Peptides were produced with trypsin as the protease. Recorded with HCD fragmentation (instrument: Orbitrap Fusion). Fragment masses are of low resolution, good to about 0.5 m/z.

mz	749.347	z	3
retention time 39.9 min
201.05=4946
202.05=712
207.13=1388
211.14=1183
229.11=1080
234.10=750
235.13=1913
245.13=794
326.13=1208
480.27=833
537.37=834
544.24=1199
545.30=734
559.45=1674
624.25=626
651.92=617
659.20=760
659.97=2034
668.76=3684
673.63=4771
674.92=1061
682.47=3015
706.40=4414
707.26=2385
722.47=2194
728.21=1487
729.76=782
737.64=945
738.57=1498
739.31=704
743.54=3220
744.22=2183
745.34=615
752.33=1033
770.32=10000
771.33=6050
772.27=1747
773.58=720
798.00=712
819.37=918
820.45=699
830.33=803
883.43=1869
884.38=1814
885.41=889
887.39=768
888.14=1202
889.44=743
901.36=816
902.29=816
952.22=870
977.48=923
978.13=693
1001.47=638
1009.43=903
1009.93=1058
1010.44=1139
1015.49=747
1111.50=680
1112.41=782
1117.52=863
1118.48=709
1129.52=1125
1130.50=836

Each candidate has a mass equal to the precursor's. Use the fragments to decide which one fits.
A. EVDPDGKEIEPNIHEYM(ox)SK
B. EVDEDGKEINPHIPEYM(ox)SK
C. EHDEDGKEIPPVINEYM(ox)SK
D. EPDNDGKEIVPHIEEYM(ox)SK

Which one? B, EVDEDGKEINPHIPEYM(ox)SK. Ion matches (b and y): 7 for A, 19 for B, 4 for C and 6 for D.

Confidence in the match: 0.99
Assignments: 770.32 -> y6; 771.33 -> y6 13C; 201.05 -> a2; 706.40 -> y18^3; 743.54 -> prec-H2O^3; 682.47 -> b12^2; 883.43 -> y7; 559.45 -> y9^2; 326.13 -> b3-H2O; 544.24 -> y4; 211.14 -> b2-H2O; 1129.52 -> b10; 229.11 -> b2; 1009.93 -> y17^2; 752.33 -> y6-H2O; 737.64 -> y12^2; 952.22 -> y16^2; 1117.52 -> y9; 1130.50 -> b10 13C; 902.29 -> b8; 830.33 -> y14^2; 1112.41 -> b10-NH3; 887.39 -> y15^2; 234.10 -> y2; 1015.49 -> b9; 1118.48 -> y9 13C; 1111.50 -> b10-H2O